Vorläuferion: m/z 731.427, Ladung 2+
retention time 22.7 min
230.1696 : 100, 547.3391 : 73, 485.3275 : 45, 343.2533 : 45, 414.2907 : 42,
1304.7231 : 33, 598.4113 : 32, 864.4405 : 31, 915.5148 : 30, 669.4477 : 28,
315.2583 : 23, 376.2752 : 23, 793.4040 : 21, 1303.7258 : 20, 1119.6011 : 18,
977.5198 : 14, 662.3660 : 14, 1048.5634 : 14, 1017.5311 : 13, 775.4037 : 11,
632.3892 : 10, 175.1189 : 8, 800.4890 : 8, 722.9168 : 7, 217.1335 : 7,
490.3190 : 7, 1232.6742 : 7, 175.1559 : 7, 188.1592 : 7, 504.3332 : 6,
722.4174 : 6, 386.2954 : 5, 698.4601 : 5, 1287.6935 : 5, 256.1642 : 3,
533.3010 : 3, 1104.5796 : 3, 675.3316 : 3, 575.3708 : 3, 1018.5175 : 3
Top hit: [TMT6plex]-LAALAMDGNK[TMT6plex], very high
Mods: a TMT 6/10/11-plex tag on the N-terminus and a TMT 6/10/11-plex tag on K10
Monoisotopic mass: 1460.8427 Da
Backbone bonds with an ion: 9 of 9
Stretches of unproven order: none
What each peak is: [(230.1696, "cleaved tag"), (547.3391, "y3"), (485.3275, "b3"), (343.2533, "b1"), (414.2907, "b2"), (598.4113, "b4"), (864.4405, "y6"), (915.5148, "b7"), (669.4477, "b5"), (315.2583, "a1"), (376.2752, "y1"), (793.4040, "y5"), (1119.6011, "y9"), (977.5198, "y7"), (662.3660, "y4"), (1048.5634, "y8"), (800.4890, "b6"), (722.9168, "precursor-NH3++"), (490.3190, "y2"), (722.4174, "precursor-H2O++"), (386.2954, "a2"), (256.1642, "int AAL")]

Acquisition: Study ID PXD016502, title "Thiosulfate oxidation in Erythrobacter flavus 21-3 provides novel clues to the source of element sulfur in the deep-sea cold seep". Taxon: Qipengyuania flava. Proteolysis was carried out with trypsin. The instrument in this experiment was Q Exactive Plus; ions were fragmented by HCD.